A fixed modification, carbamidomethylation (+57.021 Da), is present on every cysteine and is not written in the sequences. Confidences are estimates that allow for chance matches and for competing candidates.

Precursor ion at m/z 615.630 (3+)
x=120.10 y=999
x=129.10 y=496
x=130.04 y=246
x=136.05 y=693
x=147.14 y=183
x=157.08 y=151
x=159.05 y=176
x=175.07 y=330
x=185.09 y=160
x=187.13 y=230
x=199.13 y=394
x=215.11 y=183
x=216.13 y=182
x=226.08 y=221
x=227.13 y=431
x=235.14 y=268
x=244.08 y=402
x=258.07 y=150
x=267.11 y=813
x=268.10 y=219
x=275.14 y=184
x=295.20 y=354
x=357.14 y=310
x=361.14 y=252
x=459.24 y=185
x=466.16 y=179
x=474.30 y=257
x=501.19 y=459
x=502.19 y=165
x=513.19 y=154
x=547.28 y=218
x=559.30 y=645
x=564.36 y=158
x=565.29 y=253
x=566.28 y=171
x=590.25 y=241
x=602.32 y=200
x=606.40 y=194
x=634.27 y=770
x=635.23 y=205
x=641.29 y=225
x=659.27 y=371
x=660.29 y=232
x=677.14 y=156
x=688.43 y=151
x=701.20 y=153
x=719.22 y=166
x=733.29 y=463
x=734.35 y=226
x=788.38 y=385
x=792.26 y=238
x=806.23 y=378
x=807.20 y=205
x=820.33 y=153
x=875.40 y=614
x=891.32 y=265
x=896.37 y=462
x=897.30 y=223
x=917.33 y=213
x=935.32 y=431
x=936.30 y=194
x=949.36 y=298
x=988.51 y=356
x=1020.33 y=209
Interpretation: HPQAGVETEYVCLWR
How sure: high, 99%
Modifications: only the fixed ones
Formula: C82H121N23O24S
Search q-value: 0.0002
Interpreted peaks: 175.07 = y1 | 361.14 = y2 | 474.30 = y3 | 634.27 = y4 | 733.29 = y5 | 896.37 = y6 | 513.19 = y7²⁺ | 806.23 = y13²⁺ | 235.14 = b2 | 590.25 = b6 | 719.22 = b7 | 820.33 = b8 | 949.36 = b9 | 606.40 = b11²⁺ | 157.08 = y1-H2O | 466.16 = b9-H2O²⁺ | 136.05 = imm Y | 159.05 = imm W | 635.23 = y4 M+1 | 734.35 = y5 M+1 | 897.30 = y6 M+1

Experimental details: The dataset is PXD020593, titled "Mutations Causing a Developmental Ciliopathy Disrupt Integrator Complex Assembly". The study covers Drosophila melanogaster and Homo sapiens. Sample conditions: strain: S2. Enzyme: trypsin. The experiment used Orbitrap Fusion as its mass spectrometer. MS2 resolution: low (0.5 m/z tolerance).